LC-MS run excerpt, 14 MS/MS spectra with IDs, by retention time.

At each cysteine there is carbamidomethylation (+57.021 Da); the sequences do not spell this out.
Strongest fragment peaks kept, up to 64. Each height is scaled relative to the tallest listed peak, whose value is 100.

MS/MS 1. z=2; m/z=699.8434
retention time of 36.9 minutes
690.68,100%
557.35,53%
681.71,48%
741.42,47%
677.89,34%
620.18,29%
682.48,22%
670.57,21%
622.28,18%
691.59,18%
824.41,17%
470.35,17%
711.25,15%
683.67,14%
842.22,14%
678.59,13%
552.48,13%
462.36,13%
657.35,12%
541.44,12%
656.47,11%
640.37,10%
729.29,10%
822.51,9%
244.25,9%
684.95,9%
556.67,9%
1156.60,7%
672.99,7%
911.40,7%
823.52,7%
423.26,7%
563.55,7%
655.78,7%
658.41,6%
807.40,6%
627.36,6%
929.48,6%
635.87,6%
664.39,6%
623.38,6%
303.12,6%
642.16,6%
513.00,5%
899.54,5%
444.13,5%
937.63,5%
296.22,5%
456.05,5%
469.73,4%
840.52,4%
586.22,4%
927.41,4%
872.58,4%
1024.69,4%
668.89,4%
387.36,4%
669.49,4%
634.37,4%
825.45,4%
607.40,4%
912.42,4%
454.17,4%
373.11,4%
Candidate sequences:
#1 ELNDSVALSSSDR(+6.02) [confident, 99%]
From protein: Nuclear pore complex protein Nup155 (Nup155, Q99P88) | Residues: 1228-1240
Assigned peaks:
296.22	y2
444.13	a4
454.17	b4-H2O
470.35	y4
541.44	b5-H2O
557.35	y5
640.37	b6-H2O
670.57	y6
690.68	precursor-H2O^2+
711.25	b7-H2O
729.29	b7
741.42	y7
822.51	y8-H2O
824.41	b8-H2O
840.52	y8
911.40	b9-H2O
927.41	y9
929.48	b9
1024.69	y10-H2O
1156.60	y11

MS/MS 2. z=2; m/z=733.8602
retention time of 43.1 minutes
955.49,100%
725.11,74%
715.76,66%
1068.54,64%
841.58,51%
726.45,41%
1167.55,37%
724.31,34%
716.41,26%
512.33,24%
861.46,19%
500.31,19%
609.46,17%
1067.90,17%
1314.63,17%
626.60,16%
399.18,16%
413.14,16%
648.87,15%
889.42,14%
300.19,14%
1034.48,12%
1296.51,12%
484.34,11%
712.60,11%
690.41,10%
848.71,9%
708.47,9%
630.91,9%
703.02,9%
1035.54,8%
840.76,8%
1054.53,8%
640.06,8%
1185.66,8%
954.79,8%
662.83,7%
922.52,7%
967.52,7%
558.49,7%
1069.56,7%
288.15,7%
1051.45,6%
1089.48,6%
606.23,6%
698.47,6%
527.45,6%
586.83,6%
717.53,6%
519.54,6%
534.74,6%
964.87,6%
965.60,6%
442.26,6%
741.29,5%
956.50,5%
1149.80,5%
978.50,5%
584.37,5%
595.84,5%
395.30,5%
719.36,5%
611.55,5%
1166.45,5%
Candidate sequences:
#1 VAEVLNDPESMEK(+6.02) [confident, 99%]
From protein: Kinesin light chain 1 (Klc1, O88447) | Residues: 505-517
Assigned peaks:
300.19	b3
395.30	y3-H2O
399.18	b4
413.14	y3
484.34	a5
500.31	y4
512.33	b5
534.74	y9^2+
584.37	y10^2+
609.46	b6-NH3
626.60	b6
640.06	y11-H2O^2+
648.87	y11^2+
708.47	y6-H2O
725.11	precursor-H2O^2+
726.45	y6
741.29	b7
841.58	y7
955.49	y8
956.50	y8 isotope
967.52	b9
1051.45	y9-NH3
1054.53	b10
1068.54	y9
1069.56	y9 isotope
1167.55	y10
1185.66	b11
1296.51	y11
1314.63	b12

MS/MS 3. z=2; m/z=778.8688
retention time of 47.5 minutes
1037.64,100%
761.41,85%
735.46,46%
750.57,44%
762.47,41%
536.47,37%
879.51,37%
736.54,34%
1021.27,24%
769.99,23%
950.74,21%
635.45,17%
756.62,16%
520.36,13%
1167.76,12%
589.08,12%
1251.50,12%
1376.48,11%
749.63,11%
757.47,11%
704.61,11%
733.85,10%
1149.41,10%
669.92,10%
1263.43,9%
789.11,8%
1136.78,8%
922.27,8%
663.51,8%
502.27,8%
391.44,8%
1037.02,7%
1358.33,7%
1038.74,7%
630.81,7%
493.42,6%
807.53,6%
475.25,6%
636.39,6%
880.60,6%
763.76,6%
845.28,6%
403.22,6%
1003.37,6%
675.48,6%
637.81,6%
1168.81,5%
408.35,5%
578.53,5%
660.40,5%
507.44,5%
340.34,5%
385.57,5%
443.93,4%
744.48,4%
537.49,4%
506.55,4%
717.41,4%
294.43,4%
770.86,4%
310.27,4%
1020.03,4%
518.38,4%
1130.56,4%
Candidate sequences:
#1 SMSDVSAEDVQNLR(+6.02) [confident, 99%]
From protein: LIM domain only 7 (Lmo7, A0AAQ4VMW3) | Residues: 652-665
Assigned peaks:
294.43	y2
403.22	b4-H2O
408.35	y3
502.27	b5-H2O
518.38	y4-H2O
520.36	b5
536.47	y4
537.49	y4 isotope
589.08	b6-H2O
635.45	y5
636.39	y5 isotope
660.40	b7-H2O
669.92	y12^2+
735.46	y13^2+
750.57	y6
769.99	precursor-H2O^2+
807.53	b8
879.51	y7
880.60	y7 isotope
922.27	b9
950.74	y8
1003.37	b10-H2O
1021.27	b10
1037.64	y9
1038.74	y9 isotope
1136.78	y10
1149.41	b11
1251.50	y11
1263.43	b12
1376.48	b13

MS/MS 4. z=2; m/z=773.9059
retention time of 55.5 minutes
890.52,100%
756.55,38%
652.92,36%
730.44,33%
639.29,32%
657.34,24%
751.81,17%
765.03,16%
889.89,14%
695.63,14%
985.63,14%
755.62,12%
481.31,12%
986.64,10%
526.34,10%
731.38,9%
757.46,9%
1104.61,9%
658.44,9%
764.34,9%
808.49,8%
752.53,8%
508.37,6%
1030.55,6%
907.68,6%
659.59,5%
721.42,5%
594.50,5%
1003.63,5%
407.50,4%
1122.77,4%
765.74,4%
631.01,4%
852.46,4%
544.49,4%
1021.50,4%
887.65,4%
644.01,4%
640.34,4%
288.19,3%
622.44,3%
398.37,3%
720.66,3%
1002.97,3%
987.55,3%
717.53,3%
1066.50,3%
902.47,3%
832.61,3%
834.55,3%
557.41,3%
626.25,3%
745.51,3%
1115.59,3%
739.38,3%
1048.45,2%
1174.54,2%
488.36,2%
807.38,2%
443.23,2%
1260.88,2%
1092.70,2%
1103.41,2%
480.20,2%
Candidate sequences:
#1 AEEITIPADVTPER(+6.02) [fairly confident, 85%]
#2 anything else [doubtful, 15%]
From protein: Mitochondrial Rho GTPase 1 (Rhot1, Q8BG51) | Residues: 50-63
Assigned peaks:
443.23	b4
508.37	y4
526.34	b5-H2O
639.29	b6-H2O
640.34	b6-H2O isotope
657.34	b6
658.44	b6 isotope
765.03	precursor-H2O^2+
807.38	b8-H2O
890.52	y8
985.63	y9-H2O
986.64	y9-H2O isotope
1003.63	y9
1021.50	b10-H2O
1104.61	y10

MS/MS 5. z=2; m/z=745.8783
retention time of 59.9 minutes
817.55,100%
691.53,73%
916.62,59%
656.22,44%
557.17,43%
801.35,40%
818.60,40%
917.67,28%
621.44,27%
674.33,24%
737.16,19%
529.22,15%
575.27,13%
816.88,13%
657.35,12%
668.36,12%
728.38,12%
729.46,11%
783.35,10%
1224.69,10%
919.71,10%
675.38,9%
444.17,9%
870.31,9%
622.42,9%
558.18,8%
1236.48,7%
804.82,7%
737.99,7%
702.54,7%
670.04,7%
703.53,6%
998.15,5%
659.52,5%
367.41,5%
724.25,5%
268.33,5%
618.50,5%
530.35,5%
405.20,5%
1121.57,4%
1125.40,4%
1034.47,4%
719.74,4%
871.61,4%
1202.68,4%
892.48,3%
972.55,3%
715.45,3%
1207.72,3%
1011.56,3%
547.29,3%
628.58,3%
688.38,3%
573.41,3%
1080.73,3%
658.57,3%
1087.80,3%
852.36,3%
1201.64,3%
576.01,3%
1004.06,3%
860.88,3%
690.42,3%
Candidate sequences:
#1 ECDGIVPVPLEEK(+6.02) [confident, 99%]
From protein: Small ribosomal subunit protein bS6m (Mrps6, P58064) | Residues: 104-116
Assigned peaks:
405.20	b3
444.17	b4-H2O
547.29	a5
557.17	b5-H2O
558.18	b5-H2O isotope
575.27	b5
621.44	y5
622.42	y5 isotope
674.33	b6
675.38	b6 isotope
702.54	y6-H2O
737.16	precursor-H2O^2+
817.55	y7
818.60	y7 isotope
852.36	b8-H2O
916.62	y8
917.67	y8 isotope
1080.73	b10
1201.64	y11

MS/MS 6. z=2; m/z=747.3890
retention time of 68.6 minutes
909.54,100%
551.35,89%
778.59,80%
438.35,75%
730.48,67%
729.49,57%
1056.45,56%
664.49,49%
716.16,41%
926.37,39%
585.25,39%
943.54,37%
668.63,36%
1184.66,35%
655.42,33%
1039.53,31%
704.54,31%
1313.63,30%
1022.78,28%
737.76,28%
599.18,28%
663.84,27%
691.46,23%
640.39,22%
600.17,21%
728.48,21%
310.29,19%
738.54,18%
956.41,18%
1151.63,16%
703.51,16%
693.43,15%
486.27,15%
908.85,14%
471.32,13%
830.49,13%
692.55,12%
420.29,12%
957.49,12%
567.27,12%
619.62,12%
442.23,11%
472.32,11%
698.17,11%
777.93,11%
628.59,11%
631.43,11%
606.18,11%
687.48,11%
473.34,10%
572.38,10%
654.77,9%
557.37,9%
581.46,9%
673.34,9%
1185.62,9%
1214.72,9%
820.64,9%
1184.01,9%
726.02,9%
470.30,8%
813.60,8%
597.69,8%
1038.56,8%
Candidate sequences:
#1 VDQEIMNIIQER(+6.02) [confident, 99%]
From protein: NADH dehydrogenase [ubiquinone] 1 beta subcomplex subunit 10 (Ndufb10, Q9DCS9) | Residues: 98-109
Assigned peaks:
310.29	y2
420.29	y3-H2O
438.35	y3
551.35	y4
557.37	a5
567.27	b5-H2O
585.25	b5
640.39	y10^2+
664.49	y5
698.17	y11^2+ or b6-H2O
716.16	b6
778.59	y6
830.49	b7
909.54	y7
943.54	b8
1022.78	y8
1038.56	b9-H2O
1056.45	b9
1151.63	y9
1184.66	b10
1185.62	b10 isotope
1313.63	b11

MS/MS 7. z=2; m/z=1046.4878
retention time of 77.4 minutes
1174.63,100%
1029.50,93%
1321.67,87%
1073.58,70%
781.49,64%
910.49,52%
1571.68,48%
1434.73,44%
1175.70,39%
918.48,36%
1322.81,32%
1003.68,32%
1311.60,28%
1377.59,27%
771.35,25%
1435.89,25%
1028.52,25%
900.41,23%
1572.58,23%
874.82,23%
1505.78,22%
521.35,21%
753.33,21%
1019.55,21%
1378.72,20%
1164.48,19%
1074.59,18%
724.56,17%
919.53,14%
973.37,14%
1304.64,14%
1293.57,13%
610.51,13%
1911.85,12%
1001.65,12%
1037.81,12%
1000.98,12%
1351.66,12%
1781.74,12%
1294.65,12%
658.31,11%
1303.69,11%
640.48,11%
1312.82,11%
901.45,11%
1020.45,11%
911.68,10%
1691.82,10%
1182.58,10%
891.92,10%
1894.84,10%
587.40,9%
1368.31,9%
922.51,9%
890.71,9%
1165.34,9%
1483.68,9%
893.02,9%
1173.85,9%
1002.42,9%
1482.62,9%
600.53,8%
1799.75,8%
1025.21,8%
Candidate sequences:
#1 SPTDWALFTYEGNSNDIR(+6.02) [confident, 99%]
From protein: Drebrin-like protein (Dbnl, Q62418) | Residues: 24-41
Assigned peaks:
587.40	b5
610.51	y5
658.31	b6
724.56	y6
753.33	b7-H2O or y13^2+
771.35	b7
781.49	y7
900.41	b8-H2O
901.45	b8-H2O isotope
910.49	y8
911.68	y8 isotope
918.48	b8
919.53	b8 isotope
1019.55	b9
1020.45	b9 isotope
1037.81	precursor-H2O^2+
1073.58	y9
1074.59	y9 isotope
1174.63	y10
1175.70	y10 isotope
1182.58	b10
1293.57	b11-H2O
1294.65	b11-H2O isotope
1303.69	y11-H2O
1304.64	y11-NH3
1311.60	b11
1321.67	y11
1322.81	y11 isotope
1434.73	y12
1435.89	y12 isotope
1482.62	b13
1483.68	b13 isotope
1505.78	y13
1691.82	y14
1781.74	b16-NH3
1894.84	b17-NH3
1911.85	b17

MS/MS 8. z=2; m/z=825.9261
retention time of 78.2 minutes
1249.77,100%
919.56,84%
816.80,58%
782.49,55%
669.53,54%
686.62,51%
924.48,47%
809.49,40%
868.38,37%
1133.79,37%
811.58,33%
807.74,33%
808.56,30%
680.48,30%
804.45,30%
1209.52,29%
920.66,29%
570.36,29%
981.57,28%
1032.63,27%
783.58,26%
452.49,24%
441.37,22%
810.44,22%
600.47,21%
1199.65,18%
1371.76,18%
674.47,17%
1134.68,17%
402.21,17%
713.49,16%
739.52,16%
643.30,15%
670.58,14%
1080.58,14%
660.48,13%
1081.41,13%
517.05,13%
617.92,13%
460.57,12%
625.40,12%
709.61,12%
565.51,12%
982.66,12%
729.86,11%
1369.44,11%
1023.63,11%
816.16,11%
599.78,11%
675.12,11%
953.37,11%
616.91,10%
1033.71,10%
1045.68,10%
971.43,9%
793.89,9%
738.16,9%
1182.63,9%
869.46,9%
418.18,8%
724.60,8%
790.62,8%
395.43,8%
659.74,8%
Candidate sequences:
#1 GQDTPEVLMDIGLTR(+6.02) [confident, 99%]
From protein: Tyrosine-protein kinase receptor UFO (Axl, Q00993) | Residues: 367-381
Assigned peaks:
395.43	y3
402.21	b4
452.49	y4
565.51	y5
625.40	y11^2+
680.48	y6
811.58	y7
816.80	precursor-H2O^2+
924.48	y8
971.43	b9
1023.63	y9
1182.63	b11-NH3
1199.65	b11
1249.77	y11

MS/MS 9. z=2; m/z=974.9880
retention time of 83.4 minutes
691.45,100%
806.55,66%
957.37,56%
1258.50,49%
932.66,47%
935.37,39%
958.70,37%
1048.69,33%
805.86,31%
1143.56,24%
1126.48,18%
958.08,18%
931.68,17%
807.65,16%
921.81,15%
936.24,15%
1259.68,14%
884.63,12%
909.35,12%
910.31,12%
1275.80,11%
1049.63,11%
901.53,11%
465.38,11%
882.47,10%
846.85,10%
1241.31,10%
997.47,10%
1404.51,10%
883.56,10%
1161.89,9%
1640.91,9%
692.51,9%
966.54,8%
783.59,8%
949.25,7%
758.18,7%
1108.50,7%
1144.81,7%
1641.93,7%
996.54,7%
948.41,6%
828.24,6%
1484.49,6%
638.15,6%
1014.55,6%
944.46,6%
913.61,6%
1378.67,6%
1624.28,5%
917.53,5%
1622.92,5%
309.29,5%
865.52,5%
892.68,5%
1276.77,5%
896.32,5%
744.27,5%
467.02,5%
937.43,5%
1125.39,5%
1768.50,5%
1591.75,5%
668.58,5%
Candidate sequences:
#1 WASSLENLLEDPEGVQR(+6.02) [confident, 99%]
From protein: Regulator of G-protein signaling 10 (Rgs10, Q9CQE5) | Residues: 38-54
Assigned peaks:
309.29	y2
465.38	y4
691.45	y6
692.51	y6 isotope
806.55	y7
807.65	y7 isotope
846.85	y15^2+
884.63	b8-NH3
901.53	b8
917.53	y8-H2O
935.37	y8
936.24	y8 isotope
996.54	b9-H2O
997.47	b9-NH3
1014.55	b9
1048.69	y9
1049.63	y9 isotope
1126.48	b10-NH3
1143.56	b10
1161.89	y10
1258.50	b11
1259.68	b11 isotope
1275.80	y11
1276.77	y11 isotope
1404.51	y12
1622.92	b15-H2O
1640.91	b15
1641.93	b15 isotope

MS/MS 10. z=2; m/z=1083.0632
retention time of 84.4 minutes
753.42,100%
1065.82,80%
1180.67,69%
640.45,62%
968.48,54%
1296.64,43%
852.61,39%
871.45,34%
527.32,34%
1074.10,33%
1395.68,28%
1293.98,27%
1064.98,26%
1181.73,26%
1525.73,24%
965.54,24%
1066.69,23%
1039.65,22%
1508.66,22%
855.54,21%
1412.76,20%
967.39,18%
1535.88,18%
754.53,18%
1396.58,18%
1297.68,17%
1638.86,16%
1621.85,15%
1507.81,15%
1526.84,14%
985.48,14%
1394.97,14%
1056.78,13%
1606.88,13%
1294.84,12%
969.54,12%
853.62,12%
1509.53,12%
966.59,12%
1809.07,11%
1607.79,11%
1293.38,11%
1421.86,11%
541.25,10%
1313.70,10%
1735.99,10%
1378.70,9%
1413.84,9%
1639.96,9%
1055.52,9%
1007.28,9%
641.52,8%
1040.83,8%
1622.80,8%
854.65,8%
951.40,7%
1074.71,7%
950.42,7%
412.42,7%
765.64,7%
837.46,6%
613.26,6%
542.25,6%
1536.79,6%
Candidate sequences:
#1 QLDSDANQLSQLVILDQMK(+6.02) [confident, 99%]
From protein: Protein prune homolog 2 (Prune2, Q52KR3) | Residues: 1897-1915
Assigned peaks:
412.42	y3
527.32	y4
541.25	b5-H2O
613.26	b6-NH3
640.45	y5
641.52	y5 isotope
753.42	y6
754.53	y6 isotope
852.61	y7
853.62	y7 isotope
855.54	b8-NH3
965.54	y8
966.59	y8 isotope
967.39	b9-H2O
968.48	b9-NH3
969.54	b9-NH3 isotope
985.48	b9
1055.52	b10-NH3
1074.10	precursor-H2O^2+
1180.67	y10
1181.73	y10 isotope
1293.98	y11
1294.84	y11 isotope
1296.64	b12-NH3
1297.68	b12-NH3 isotope
1313.70	b12
1395.68	b13-NH3
1396.58	b13-NH3 isotope
1412.76	b13
1413.84	b13 isotope
1421.86	y12
1507.81	b14-H2O
1508.66	b14-NH3
1509.53	b14-NH3 isotope
1525.73	b14
1526.84	b14 isotope
1535.88	y13
1536.79	y13 isotope
1606.88	y14
1607.79	y14 isotope
1621.85	b15-NH3
1622.80	b15-NH3 isotope
1638.86	b15
1639.96	b15 isotope
1735.99	b16-H2O
1809.07	y16

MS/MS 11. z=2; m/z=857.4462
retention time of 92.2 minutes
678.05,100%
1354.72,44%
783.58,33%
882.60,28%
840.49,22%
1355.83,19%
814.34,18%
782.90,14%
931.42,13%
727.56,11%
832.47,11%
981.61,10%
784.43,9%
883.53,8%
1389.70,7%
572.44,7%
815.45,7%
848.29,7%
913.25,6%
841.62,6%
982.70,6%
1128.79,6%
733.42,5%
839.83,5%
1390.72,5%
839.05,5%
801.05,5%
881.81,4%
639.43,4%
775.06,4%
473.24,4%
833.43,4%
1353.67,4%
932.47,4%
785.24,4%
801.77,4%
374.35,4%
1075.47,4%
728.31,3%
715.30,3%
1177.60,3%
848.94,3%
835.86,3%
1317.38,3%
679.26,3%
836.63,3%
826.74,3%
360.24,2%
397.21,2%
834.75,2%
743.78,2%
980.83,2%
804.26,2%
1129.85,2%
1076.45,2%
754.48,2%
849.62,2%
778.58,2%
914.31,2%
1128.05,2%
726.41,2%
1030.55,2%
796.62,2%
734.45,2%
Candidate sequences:
#1 EMVPEFVVPDLTGFK(+6.02) [fairly confident, 90%]
From protein: Large ribosomal subunit protein mL41 (Mrpl41, Q9CQN7) | Residues: 53-67
Assigned peaks:
360.24	b3
678.05	y12^2+
715.30	b6-H2O
727.56	y13^2+
733.42	b6
734.45	b6 isotope
783.58	y7
784.43	y7 isotope
814.34	b7-H2O
815.45	b7-H2O isotope
832.47	b7
833.43	b7 isotope
882.60	y8
883.53	y8 isotope
931.42	b8
932.47	b8 isotope
981.61	y9
982.70	y9 isotope
1128.79	y10
1129.85	y10 isotope
1354.72	y12
1355.83	y12 isotope

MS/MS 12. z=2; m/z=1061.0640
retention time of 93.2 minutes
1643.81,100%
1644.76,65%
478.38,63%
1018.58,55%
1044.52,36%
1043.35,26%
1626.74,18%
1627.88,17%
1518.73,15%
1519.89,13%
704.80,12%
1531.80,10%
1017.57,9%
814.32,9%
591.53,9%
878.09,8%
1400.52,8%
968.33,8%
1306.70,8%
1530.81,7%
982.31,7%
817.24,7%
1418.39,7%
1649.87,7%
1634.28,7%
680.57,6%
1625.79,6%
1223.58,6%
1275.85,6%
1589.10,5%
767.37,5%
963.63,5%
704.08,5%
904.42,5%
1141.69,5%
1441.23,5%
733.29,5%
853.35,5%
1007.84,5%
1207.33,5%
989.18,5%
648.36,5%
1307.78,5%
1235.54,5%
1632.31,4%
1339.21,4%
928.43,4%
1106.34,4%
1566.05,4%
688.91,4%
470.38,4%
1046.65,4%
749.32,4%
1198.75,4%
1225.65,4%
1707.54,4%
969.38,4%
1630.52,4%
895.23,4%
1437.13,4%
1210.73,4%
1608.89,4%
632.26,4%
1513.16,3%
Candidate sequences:
#1 IVFENPDPSDGFVLIPDLK(+6.02) [fairly confident, 90%]
From protein: m7GpppX diphosphatase (Dcps, Q9DAR7) | Residues: 188-206
Assigned peaks:
478.38	y4
591.53	y5
704.80	y6
1007.84	y9
1306.70	y12
1307.78	y12 isotope
1400.52	b13-NH3
1518.73	y14
1519.89	y14 isotope
1530.81	b14
1625.79	b15-H2O
1626.74	b15-NH3
1627.88	b15-NH3 isotope
1643.81	b15
1644.76	b15 isotope

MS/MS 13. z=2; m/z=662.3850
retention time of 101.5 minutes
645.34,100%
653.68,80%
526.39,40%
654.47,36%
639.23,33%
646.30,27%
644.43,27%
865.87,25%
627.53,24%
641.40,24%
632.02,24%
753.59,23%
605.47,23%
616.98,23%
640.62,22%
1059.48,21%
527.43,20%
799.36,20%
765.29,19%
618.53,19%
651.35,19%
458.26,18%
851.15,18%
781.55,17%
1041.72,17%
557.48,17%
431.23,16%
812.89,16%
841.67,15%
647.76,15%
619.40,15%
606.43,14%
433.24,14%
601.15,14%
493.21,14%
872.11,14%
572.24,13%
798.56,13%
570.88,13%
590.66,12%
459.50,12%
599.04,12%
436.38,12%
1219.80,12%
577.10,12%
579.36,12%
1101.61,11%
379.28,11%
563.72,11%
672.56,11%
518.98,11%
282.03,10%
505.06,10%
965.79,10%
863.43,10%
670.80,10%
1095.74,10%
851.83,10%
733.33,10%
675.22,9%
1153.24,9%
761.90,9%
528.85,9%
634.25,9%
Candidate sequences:
#1 DNNDLLLFILK(+6.02) [fairly confident, 95%]
From protein: DNA replication licensing factor MCM2 (Mcm2, P97310) | Residues: 827-837
Assigned peaks:
379.28	y3
431.23	a4
526.39	y4
572.24	b5
639.23	y5
653.68	precursor-H2O^2+
798.56	b7

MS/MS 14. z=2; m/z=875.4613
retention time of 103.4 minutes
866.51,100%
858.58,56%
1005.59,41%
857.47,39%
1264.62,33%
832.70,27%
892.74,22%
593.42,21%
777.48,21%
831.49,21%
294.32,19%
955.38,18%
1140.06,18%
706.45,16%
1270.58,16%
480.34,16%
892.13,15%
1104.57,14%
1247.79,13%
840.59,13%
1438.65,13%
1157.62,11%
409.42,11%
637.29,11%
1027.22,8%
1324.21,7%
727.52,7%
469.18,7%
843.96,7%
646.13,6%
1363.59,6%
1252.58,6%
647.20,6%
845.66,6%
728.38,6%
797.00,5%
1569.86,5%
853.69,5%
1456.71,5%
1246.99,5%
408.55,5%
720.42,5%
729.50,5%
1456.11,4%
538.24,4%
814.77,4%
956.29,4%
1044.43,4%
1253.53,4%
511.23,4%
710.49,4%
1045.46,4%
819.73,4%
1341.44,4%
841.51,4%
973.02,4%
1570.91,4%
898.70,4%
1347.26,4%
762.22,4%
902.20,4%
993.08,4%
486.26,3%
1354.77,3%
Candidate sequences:
#1 QEEVCVIDALLADIR(+6.02) [confident, 99%]
From protein: Inverted formin-2 (Inf2, Q0GNC1) | Residues: 1000-1014
Assigned peaks:
294.32	y2
409.42	y3
469.18	b4-NH3
480.34	y4
486.26	b4
593.42	y5
646.13	b5
706.45	y6
727.52	b6-H2O
777.48	y7
840.59	b7-H2O
858.58	b7
866.51	precursor-H2O^2+
892.74	y8
955.38	b8-H2O
1005.59	y9
1044.43	b9
1104.57	y10
1157.62	b10
1247.79	y11-NH3
1252.58	b11-H2O
1264.62	y11
1270.58	b11
1438.65	b13-H2O
1456.71	b13
1569.86	b14
1570.91	b14 isotope

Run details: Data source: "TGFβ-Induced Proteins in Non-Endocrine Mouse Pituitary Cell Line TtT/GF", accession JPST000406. The sample was sourced from Mus musculus. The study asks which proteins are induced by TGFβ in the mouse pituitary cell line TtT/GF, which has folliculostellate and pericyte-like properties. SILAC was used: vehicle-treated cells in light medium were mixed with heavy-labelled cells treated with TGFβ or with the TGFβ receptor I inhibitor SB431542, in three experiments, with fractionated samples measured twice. Recorded for this sample: strain: TtT/GF; material: cultured cells; silac mix: vehicle (light) and SB431542 TGFβ receptor I inhibitor (heavy); fraction: fraction 2. Proteolytic enzyme: trypsin. The mass spectrometer was LTQ Orbitrap. Low-resolution MS/MS; allow 0.5 m/z on fragment masses.